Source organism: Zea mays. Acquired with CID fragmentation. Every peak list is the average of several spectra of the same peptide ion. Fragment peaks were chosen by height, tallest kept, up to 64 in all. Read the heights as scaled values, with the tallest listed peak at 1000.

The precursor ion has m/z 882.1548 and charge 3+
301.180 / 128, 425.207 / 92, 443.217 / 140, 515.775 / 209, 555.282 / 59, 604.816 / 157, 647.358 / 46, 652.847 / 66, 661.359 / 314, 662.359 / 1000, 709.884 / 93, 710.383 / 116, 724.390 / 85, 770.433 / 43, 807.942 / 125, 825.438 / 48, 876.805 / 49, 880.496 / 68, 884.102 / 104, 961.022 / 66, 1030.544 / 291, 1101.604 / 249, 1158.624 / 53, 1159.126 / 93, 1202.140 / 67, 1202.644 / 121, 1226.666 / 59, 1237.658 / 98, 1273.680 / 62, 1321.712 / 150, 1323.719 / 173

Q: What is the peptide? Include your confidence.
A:
1. VAASNPAITFHVLPPVPYADLAVPGK [secure]

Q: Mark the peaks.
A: y3 = 301.180 | y8 = 770.433 | y10 = 1030.544 | y10++ = 515.775 | y12 = 1226.666 | y13 = 1323.719 | y13++ = 662.359 | y18++ = 961.022 | y21++ = 1101.604 | y22++ = 1158.624 | y23++ = 1202.140 | y24++ = 1237.658 | b5 = 443.217 | b8 = 724.390 | b9 = 825.438 | b11++ = 555.282 | b12++ = 604.816 | b13 = 1321.712 | b13++ = 661.359 | b14++ = 709.884 | b16++ = 807.942 | y14-NH3++ = 710.383 | b5-H2O = 425.207 | b13-NH3++ = 652.847 | y22++ M+1 = 1159.126 | y23++ M+1 = 1202.644

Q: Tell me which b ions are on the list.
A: b5, b8, b9, b11, b12, b13, b14 and b16.

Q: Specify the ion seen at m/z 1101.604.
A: The ion y21++ accounts for m/z 1101.604: the last 21 residues (PAITFHVLPPVPYADLAVPGK), charge 2+.

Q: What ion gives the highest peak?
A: The ion y13++ gives the peak at m/z 662.359; it corresponds to the last 13 residues (PPVPYADLAVPGK), charge 2+.

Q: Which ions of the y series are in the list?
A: y3, y8, y10, y12, y13, y18, y21, y22, y23 and y24.